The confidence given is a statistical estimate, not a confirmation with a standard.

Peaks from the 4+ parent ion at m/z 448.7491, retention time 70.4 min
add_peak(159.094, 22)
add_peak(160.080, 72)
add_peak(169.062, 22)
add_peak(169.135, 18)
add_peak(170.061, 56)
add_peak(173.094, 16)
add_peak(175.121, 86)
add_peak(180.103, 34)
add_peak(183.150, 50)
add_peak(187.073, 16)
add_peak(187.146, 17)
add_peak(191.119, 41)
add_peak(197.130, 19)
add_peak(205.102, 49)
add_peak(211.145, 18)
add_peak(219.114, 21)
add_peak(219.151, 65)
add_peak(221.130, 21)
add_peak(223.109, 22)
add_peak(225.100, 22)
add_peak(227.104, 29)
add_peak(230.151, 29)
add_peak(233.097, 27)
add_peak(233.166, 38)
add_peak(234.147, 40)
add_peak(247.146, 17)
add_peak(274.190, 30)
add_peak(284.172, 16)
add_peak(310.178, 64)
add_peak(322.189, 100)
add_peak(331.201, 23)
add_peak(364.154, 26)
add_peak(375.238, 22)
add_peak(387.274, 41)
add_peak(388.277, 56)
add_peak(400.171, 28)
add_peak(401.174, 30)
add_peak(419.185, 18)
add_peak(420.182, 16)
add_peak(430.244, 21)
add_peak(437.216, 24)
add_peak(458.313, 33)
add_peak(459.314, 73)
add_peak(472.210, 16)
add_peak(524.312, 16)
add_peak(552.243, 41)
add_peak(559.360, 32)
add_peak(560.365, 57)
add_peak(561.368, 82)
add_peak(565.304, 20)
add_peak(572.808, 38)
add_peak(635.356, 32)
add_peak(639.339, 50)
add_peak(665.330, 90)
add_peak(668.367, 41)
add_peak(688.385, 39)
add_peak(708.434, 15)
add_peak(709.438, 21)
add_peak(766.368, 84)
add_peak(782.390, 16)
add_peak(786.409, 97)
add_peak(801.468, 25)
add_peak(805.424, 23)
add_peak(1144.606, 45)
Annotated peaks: [(234.147, "y2 +SK"), (668.367, "y6"), (805.424, "y7 +H"), (1144.606, "y10 +PEI"), (572.808, "y10^2"), (247.146, "b2 +VF"), (219.151, "a2")]
Peptide call: VFATTKPEIHSLSFSK [fairly high, 85%] or something else [very low, 15%]
Mods: none
Molecular formula: C83H130N20O24
Calculated monoisotopic mass: 1790.9567 Da
Intensity explained: 11%
Bond coverage: 5 of 15
Measured neutral mass: 1790.967 Da
Cleavage: one end was not made by the enzyme
Order not shown by the fragments: V1-F2, A3-K6, P7-I9, S11-F14, S15-K16

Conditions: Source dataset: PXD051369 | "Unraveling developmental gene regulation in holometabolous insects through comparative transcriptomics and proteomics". Species: Bombyx mori. Sample details: material: whole animal; time: egg, freshly laid (white); stage: egg. Proteolysis: trypsin. Tandem mass spectra were obtained on Orbitrap Exploris 480 by means of HCD fragmentation.